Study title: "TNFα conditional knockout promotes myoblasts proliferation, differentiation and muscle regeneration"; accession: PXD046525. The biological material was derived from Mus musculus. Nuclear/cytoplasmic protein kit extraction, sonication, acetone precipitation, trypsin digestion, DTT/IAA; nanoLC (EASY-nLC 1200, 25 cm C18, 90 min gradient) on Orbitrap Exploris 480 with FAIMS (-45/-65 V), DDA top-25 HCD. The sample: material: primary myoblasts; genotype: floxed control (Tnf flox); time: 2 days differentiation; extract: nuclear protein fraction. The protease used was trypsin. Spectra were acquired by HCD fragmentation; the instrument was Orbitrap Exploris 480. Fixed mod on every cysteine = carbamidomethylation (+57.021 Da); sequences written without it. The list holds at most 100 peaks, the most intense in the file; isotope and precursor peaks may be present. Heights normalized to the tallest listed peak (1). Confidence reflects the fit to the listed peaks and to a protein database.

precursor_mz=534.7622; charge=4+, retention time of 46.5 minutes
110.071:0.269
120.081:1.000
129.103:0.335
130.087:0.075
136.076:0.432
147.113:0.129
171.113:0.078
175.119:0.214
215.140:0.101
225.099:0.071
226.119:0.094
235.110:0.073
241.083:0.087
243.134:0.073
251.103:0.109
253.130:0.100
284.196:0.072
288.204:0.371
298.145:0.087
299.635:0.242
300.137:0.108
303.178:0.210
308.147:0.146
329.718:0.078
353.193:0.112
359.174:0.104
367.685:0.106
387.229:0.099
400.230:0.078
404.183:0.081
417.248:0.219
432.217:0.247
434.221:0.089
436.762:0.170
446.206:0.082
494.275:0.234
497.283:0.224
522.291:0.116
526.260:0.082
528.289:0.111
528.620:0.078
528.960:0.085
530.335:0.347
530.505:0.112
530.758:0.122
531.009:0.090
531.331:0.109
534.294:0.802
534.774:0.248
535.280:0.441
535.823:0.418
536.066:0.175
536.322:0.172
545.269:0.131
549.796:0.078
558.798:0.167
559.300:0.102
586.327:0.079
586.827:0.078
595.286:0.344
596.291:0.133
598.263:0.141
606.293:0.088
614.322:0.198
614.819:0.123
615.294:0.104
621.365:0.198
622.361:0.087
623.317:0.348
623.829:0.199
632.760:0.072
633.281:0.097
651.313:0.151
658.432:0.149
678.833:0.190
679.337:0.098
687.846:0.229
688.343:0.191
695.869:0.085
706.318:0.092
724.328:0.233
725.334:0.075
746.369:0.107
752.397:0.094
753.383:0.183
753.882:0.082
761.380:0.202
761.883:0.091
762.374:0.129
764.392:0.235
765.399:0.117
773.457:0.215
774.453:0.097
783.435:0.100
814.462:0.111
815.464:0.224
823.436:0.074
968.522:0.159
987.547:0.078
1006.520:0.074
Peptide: KSHFDFEEEDVDKLEIR
Est. probability: 99%
Formula: C94H142N24O33
Precursor error: +1.2 ppm
Backbone bonds with an ion: 13 of 16
Source protein: Ras GTPase-activating protein 3 (Rasa3, Q60790)
Position in protein: 211-227
Protein's organism: Mus musculus
Measured neutral mass: 2135.020 Da
Order not fixed by the main ion series: K1-H3, F4-D5
Fragment assignments: 120.081 immonium F | 288.204 y2 | 623.317 y10 2+ | 530.335 y4 | 595.286 y14 3+ | 110.071 immonium H | 299.635 b5-NH3 2+ | 494.275 y8 2+ | 687.846 y11 2+ | 417.248 y3 | 773.457 y6 | 175.119 y1 | 761.380 y12 2+ | 614.322 y10-H2O 2+ | 688.343 y11 2+ 13C | 678.833 y11-H2O 2+ | 436.762 y7 2+ | 558.798 y9 2+ | 658.432 y5 | 308.147 b5 2+ | 598.263 b5-NH3 | 614.819 y10-H2O 2+ 13C | 530.758 prec-NH3 4+ 13C | 353.193 b3 | 530.505 prec-NH3 4+ | 300.137 b5-NH3 2+ 13C | 615.294 b5 | 559.300 y9 2+ 13C | 215.140 internal LE-CO | 387.229 y6 2+ | 679.337 y11-H2O 2+ 13C | 761.883 y12 2+ 13C | 531.009 prec-NH3 4+ 13C2 | 446.206 b7 2+ | 987.547 y8 | 329.718 y5 2+ | 549.796 y9-H2O 2+ | 243.134 internal LE | 632.760 b10 2+ | 225.099 internal SH
Probably mixed in: EDAMVEFVK [z=2] - 147.113 y1 | 522.291 y4 | 621.365 y5 | 752.397 y6 | 823.436 y7